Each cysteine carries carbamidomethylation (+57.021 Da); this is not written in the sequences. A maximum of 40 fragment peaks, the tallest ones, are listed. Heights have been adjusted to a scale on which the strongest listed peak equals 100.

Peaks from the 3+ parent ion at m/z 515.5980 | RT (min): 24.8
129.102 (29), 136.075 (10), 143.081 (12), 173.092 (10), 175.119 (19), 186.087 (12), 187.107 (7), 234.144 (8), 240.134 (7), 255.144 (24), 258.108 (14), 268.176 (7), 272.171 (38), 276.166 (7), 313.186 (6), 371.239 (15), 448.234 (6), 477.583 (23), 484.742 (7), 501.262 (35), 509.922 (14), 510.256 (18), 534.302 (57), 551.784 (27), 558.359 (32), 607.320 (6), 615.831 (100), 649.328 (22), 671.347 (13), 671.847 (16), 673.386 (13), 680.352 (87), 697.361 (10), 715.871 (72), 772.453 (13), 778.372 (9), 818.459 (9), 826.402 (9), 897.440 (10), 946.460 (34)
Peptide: (carb)-AAEKRPAEDYVPR [very strong, 99%]
Calculated monoisotopic mass: 1543.7743 Da
Intensity explained: 71%
Bonds covered: 11 of 12
Residues whose order the peaks leave open: P6-A7
Peak assignments: 175.119 y1 +R | 272.171 y2 +P | 371.239 y3 +V | 534.302 y4 +Y | 649.328 y5 +D | 778.372 y6 +E | 946.460 y8 +PA | 551.784 y9^2 +R | 615.831 y10^2 +K | 680.352 y11^2 +E | 715.871 y12^2 +A | 477.583 y12^3 | 186.087 b2 +(carb)-AA | 255.144 y2-17 | 607.320 y10-17^2 | 671.347 y11-18^2 | 509.922 prec-17^3 | 136.075 imm(Y) | 510.256 prec-17^3 13C | 671.847 y11-18^2 13C

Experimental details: Species: Homo sapiens. Sample details: clinical group: histologically normal; time: fetal; material: testis; extract: basic reversed-phase peptide fractionation; method: basic reversed-phase fractionation, LTQ Orbitrap Elite; fraction: 08. Digestion: trypsin. The technique used to fragment the peptides was HCD.